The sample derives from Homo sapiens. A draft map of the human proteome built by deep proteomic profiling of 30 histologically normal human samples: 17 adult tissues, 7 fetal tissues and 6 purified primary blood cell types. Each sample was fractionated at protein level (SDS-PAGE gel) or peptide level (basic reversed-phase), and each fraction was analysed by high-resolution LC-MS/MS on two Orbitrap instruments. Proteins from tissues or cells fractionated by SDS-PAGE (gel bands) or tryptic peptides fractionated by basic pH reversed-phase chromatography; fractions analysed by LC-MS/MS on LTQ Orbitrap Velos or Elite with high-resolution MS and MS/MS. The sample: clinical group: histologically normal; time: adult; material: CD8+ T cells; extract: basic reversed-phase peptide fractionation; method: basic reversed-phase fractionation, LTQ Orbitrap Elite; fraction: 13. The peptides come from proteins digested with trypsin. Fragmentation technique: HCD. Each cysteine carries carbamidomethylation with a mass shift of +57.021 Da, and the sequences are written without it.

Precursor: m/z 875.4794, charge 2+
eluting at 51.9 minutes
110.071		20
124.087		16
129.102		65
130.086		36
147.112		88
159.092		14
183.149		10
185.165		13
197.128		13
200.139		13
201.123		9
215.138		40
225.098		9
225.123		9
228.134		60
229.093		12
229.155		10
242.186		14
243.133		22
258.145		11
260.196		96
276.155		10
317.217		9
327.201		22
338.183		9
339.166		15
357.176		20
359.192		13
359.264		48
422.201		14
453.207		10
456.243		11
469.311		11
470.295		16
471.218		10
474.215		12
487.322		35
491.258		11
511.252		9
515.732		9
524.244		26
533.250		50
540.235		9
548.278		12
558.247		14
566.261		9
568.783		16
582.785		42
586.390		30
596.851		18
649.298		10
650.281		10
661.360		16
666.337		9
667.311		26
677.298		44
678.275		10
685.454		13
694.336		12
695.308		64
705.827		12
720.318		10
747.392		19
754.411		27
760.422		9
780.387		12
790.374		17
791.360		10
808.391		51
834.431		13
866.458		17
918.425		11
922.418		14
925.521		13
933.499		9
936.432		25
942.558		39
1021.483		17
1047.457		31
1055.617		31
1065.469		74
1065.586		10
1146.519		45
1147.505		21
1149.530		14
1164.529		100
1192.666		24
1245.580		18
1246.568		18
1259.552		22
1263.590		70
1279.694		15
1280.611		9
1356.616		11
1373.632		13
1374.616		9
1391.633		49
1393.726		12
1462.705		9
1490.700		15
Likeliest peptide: EINNSHIQEVVQVIK
Probability correct: 99%
Other candidates: none
Molecular formula: C76H128N22O25
Error: +1.2 ppm
Matched intensity: 52%
Backbone bonds with an ion: 12 of 14
Protein match: 1-phosphatidylinositol 4,5-bisphosphate phosphodiesterase beta-2 (PLCB2, Q00722)
Protein's organism: Homo sapiens
Order taken from the database: E1-I2, Q8-E9
Ions assigned: y1 +K 147.112, y2 +I 260.196, y3 +V 359.264, y4 +Q 487.322, y5 +V 586.390, y6 +V 685.454, y8 +QE 942.558, y10++ +HI 596.851, y13++ +NNS 754.411, b2 +EI 243.133, b3 +N 357.176, b4 +N 471.218, b5 +S 558.247, b6 +H 695.308, b7 +I 808.391, b9++ +QE 533.250, b10++ +V 582.785, y1-H2O 129.102, y1-NH3 130.086, y2-H2O 242.186, y4-H2O 469.311, y4-NH3 470.295, b2-H2O 225.123, b3-H2O 339.166, b4-H2O 453.207, b5-H2O 540.235, b6-H2O 677.298, b6-NH3 678.275, b7-H2O 790.374, b7-NH3 791.360, b9-H2O++ 524.244, a2 215.138, a6 667.311, internal-IN-CO 200.139, internal-SH 225.098, internal-IN 228.134, internal-NN 229.093, internal-VVQ 327.201, internal-SHI 338.183, internal-QEVV 456.243, immonium H 110.071